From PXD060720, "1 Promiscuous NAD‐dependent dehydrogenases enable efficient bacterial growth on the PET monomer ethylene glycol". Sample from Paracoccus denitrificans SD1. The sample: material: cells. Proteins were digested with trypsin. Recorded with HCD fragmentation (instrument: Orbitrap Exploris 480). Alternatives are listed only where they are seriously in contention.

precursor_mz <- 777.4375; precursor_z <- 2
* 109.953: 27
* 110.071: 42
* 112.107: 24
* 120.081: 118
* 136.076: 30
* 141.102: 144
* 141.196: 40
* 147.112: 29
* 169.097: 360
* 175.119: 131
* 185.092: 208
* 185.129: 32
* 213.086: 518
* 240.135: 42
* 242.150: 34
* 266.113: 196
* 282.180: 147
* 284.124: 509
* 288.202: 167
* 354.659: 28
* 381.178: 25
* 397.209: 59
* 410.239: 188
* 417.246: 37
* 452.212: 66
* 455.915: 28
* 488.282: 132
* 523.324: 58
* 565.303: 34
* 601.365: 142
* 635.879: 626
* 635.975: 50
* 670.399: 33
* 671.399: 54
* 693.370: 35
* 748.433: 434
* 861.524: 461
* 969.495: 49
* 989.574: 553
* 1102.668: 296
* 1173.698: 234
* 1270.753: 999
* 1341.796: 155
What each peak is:
175.119  y1+
288.202  y2+
417.246  y3+
488.282  y4+
601.365  y5+
748.433  y6+
861.524  y7+
989.574  y8+
1102.668  y9+
1173.698  y10+
1270.753  y11+
635.879  y11++
1341.796  y12+
671.399  y12++
213.086  b2+
284.124  b3+
381.178  b4+
452.212  b5+
565.303  b6+
693.370  b7+
266.113  b3-H2O+
185.092  a2+
141.102  int(PA-CO)
169.097  int(PA)
185.129  int(AL)
240.135  int(APA)
242.150  int(LQ)
282.180  int(PAL)
410.239  int(PALQ)
523.324  int(PALQL)
120.081  immonium F
Best match: DPAPALQLFLAEIR - 0.99
Modifications: none; Chemical formula: C72H116N18O20; Precursor error: -0.6 ppm; Explained intensity: 94%; Bonds covered: 12 of 13; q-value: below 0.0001; Taxon: Paracoccus denitrificans; Precursor neutral mass: 1552.860 Da; Order taken from the database: D1-P2